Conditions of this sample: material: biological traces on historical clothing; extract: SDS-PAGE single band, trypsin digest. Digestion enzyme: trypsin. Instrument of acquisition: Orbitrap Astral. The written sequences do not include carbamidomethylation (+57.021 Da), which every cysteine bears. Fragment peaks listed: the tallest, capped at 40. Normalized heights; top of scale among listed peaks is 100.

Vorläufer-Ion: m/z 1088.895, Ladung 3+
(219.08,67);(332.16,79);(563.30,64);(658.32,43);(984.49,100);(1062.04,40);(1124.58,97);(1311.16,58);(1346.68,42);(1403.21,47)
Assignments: 658.32 [y6] | 1124.58 [y11] | 1062.04 [y21++] | 1311.16 [y26++] | 1346.68 [y27++ +A] | 219.08 [b2 +AM[Oxidation]] | 332.16 [b3 +L]
Shortlist:
1. AM[Oxidation]LLQAGAEQLGVPVDELSTTPGNVVHTTSGR (60%)
Precursor neutral mass: 3263.663 Da